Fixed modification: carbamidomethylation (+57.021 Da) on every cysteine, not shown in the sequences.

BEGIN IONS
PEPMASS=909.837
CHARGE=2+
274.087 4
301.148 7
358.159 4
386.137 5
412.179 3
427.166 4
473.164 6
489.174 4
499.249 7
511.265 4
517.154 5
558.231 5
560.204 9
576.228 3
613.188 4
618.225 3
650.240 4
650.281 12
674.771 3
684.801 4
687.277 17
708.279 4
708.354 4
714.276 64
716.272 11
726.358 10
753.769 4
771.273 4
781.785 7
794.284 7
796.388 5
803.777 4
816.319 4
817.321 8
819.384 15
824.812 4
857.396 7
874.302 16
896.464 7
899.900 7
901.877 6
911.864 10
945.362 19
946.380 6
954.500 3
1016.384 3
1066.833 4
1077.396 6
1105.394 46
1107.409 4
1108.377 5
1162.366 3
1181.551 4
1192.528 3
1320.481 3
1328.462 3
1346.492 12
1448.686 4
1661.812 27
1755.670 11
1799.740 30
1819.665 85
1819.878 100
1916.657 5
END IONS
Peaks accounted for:
301.15	b3
386.14	y3
473.16	y4
558.23	b5
560.20	y5
650.28	y7-CH4SO
687.28	b6
714.28	y7
781.79	b14-H2O²⁺
816.32	b7
874.30	y8
945.36	b8
1077.40	a9
1105.39	b9
1346.49	b12
Top candidate: GKDPCEEECPGSSM[+15.9949]GY
Certainty: 0.99
Alternative assignments: -
Mods: oxidation on M14
Explained intensity: 33%
Cleavages seen: 9 of 15
Peptide ends: one end was not made by the enzyme
Order not fixed by the main ion series: G1-D3, P4-C5, P10-G11, M14-Y16

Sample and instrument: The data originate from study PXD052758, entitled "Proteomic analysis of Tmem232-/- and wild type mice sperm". Species sampled: Mus musculus. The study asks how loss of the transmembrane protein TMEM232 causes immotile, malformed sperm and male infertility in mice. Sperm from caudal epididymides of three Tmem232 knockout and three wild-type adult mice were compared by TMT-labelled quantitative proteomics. The sample: material: sperm from caudal epididymis; time: 8 weeks old; multiplexed genotypes: Tmem232 knockout and wild type. The proteins had been digested by trypsin. For these measurements the instrument was timsTOF Pro. Fragments with a clear isotope pattern were recalculated as singly charged ions.